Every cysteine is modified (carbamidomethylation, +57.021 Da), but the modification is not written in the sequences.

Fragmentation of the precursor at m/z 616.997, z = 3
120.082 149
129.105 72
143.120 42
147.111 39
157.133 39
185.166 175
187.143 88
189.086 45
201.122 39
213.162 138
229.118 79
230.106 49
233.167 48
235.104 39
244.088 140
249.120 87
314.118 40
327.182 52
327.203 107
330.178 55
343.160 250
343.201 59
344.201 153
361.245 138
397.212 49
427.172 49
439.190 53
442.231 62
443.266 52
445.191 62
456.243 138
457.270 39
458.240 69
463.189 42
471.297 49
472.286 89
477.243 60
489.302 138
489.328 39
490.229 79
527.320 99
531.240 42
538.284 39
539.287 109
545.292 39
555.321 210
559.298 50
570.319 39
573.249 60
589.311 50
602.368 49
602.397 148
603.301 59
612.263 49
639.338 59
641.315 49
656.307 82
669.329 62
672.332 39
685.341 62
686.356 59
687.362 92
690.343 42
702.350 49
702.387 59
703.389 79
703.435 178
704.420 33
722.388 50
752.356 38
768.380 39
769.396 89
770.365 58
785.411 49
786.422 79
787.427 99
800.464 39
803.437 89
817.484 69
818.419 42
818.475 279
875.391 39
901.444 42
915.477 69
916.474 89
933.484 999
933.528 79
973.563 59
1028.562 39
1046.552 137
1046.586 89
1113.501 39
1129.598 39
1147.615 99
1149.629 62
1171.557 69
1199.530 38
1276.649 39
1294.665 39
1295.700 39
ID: LVNEVFTIDDTLQTLK (confidence 0.99)
Chemical formula: C83H137N19O28
Calculated monoisotopic mass: 1847.9880 Da
Share of listed intensity explained: 54%
Bonds covered: 13 of 15
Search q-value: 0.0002
Precursor neutral mass: 1847.969 Da
Residues the ladder does not order: L1-V2, T14-L15
Interpreted peaks:
mz,ion
147.111,y1
361.245,y3
489.302,y4
602.397,y5
703.435,y6
818.475,y7
933.484,y8
1046.586,y9
1147.615,y10
1294.665,y11
213.162,b2
327.203,b3
456.243,b4
555.321,b5
702.387,b6
803.437,b7
471.297,y4-H2O
800.464,y7-H2O
915.477,y8-H2O
916.474,y8-NH3
458.240,y8-H2O 2+
1028.562,y9-H2O
1129.598,y10-H2O
639.338,y11-NH3 2+
538.284,b5-NH3
785.411,b7-H2O
185.166,a2
527.320,a5
201.122,EV-CO internal
229.118,EV internal
343.160,VNE internal
343.201,TLQ internal
442.231,VNEV internal
445.191,TIDD internal
490.229,NEVF internal
120.082,F immonium

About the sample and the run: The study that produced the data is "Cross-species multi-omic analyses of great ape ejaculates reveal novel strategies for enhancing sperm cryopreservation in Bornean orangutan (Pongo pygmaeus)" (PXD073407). The study covers Pan troglodytes and Pongo pygmaeus. Sample details: material: sperm cells. Proteins were digested with trypsin. The instrument in this experiment was Orbitrap Fusion.